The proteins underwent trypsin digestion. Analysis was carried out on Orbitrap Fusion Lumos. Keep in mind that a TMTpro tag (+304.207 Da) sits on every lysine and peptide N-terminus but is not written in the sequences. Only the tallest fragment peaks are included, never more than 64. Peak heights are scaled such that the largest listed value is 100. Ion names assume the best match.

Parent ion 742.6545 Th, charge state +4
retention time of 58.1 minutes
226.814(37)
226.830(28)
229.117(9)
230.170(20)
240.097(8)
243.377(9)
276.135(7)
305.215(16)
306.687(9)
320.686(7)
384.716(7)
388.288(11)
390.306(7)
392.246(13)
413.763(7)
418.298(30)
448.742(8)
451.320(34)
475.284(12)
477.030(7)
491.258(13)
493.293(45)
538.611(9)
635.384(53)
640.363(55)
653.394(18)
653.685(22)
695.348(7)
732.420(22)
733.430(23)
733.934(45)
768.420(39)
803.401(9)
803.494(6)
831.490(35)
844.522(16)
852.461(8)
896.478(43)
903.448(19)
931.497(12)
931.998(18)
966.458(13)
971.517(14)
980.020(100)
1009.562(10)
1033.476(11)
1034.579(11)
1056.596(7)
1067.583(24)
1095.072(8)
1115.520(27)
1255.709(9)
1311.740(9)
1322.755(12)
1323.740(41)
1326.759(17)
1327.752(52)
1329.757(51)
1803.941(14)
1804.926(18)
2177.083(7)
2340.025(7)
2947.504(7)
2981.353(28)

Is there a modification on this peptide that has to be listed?
Nope.

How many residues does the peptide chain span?
A total of 21 residues.

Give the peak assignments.
- 491.258: y4
- 903.448: y7
- 1115.520: y9
- 852.461: y12(2+)
- 931.497: y14(2+)
- 980.020: y15(2+)
- 653.685: y15(3+)
- 392.246: b1
- 493.293: b2
- 640.363: b3
- 768.420: b4
- 896.478: b5
- 1009.562: b6
- 971.517: y15-17(2+)
- 475.284: b2-18
- 844.522: int(PGTGVK)
- 305.215: whole tag
- 931.998: y14(2+)+i

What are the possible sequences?
STFQQLPGTGVKPDQFHSQTR [0.99]

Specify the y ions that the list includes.
y4, y7, y9, y12, y14 and y15.